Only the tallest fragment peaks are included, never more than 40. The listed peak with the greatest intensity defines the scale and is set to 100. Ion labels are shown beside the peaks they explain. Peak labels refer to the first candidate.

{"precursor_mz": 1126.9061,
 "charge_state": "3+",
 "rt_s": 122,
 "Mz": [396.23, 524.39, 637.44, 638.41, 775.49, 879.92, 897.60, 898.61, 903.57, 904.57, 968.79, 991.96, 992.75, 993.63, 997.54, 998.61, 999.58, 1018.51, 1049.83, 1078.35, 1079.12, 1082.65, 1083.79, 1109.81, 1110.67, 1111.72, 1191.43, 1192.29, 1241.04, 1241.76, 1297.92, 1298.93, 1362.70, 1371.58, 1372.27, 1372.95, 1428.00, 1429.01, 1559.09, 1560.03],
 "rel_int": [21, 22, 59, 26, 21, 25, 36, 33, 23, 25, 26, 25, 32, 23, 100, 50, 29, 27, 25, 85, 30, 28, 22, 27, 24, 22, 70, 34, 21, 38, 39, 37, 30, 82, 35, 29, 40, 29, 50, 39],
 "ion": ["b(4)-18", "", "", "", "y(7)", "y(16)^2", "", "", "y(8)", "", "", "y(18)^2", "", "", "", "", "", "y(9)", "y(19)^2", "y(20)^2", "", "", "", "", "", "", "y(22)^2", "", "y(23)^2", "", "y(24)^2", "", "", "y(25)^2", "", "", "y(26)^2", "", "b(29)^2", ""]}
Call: ENVAQ(-17.03)LFNVLLGDSHGLNIETLDKDVALDSR
Conf.: less likely, 15%
Other possibilities: ENVAQLFN(-17.03)VLLGDSHGLNIETLDKDVALDSR, less likely, 15%; EN(-17.03)VAQLFNVLLGDSHGLNIETLDKDVALDSR, less likely, 5%
The site of the modification is ambiguous.
Precursor neutral mass: 3377.696 Da

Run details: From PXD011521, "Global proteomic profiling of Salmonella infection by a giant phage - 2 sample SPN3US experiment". Digest: trypsin. These spectra were measured on LTQ Orbitrap Velos. Fragment tolerance: 0.5 m/z.